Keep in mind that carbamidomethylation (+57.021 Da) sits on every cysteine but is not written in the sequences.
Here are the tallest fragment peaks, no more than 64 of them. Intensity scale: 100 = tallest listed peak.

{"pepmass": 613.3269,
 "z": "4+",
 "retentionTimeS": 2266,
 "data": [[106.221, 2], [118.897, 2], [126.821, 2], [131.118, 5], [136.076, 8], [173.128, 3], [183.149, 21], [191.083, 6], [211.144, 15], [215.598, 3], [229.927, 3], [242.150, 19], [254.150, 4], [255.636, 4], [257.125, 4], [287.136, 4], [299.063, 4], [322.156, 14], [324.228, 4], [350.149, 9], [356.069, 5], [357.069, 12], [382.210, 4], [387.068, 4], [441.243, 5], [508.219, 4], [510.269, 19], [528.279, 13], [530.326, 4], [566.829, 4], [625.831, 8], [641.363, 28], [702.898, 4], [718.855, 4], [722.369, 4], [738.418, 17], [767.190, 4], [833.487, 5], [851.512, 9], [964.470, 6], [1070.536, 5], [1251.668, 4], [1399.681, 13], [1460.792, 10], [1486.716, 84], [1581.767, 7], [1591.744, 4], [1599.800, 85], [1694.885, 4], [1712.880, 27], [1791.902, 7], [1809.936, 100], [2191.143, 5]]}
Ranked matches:
  LQQASLPLLSNTNCKKYWGTK | strong, 90%
Formula: C109H176N30O32S | Precursor mass error: -0.1 ppm | Backbone bonds with an ion: 8 of 20 | Residues the ladder does not order: L1-Q2, Q3-A4, N11-K21
Fragment matches:
immonium Y 136.076
internal LP-CO 183.149
internal LP 211.144
b2 242.150
internal QQ 257.125
internal QAS 287.136
internal YW-CO 322.156
internal LPL 324.228
internal YW 350.149
b4 441.243
internal YWGT 508.219
b5-H2O 510.269
b5 528.279
b6 641.363
b7 738.418
b8-H2O 833.487
y11 1399.681
y12 1486.716
y13 1599.800
y14-H2O 1694.885
y14 1712.880
y15 1809.936
y19-H2O 2191.143

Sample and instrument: Digestion of the proteins employed trypsin. Fragmentation used: HCD.